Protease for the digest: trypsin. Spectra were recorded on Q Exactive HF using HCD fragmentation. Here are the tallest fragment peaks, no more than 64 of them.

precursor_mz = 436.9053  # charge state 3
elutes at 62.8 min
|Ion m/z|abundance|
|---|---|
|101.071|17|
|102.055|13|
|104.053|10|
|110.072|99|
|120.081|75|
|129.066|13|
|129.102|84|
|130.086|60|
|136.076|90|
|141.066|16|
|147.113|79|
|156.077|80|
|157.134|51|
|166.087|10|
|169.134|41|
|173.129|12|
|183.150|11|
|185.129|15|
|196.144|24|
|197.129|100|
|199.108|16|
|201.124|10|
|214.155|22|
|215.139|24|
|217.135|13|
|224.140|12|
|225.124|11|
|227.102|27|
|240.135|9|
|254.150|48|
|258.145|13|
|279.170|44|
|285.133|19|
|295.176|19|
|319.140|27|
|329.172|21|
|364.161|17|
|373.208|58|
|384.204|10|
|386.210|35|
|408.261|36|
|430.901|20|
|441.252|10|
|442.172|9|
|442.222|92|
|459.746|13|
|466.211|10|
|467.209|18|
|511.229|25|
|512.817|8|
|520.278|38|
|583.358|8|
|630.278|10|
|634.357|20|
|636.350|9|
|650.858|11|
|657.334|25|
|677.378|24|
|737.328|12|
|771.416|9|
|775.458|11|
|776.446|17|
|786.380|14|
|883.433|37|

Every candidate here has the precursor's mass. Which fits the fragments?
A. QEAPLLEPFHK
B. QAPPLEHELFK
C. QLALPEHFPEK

C fits best. The matched b and y ions number 3 for A, 1 for B and 8 for C.

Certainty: 0.99
Peaks accounted for: 147.113 = y1 +K, 373.208 = y3 +PE, 520.278 = y4 +F, 657.334 = y5 +H, 329.172 = y5^2+, 786.380 = y6 +E, 883.433 = y7 +P, 442.222 = y7^2+, 129.102 = y1-18, 130.086 = y1-17, 258.145 = y2-18, 224.140 = b2-18, 225.124 = b2-17, 295.176 = b3-18, 408.261 = b4-18, 634.357 = b6-18, 771.416 = b7-18, 386.210 = b7-18^2+, 459.746 = b8-18^2+, 101.071 = a1, 214.155 = a2, 430.901 = prec-18^3+, 157.134 = internal LA-28, 185.129 = internal LA, 199.108 = internal PE-28, 227.102 = internal PE, 285.133 = internal HF, 364.161 = internal PEH, 511.229 = internal PEHF, 737.328 = internal PEHFPE, 102.055 = E immonium, 110.072 = H immonium, 120.081 = F immonium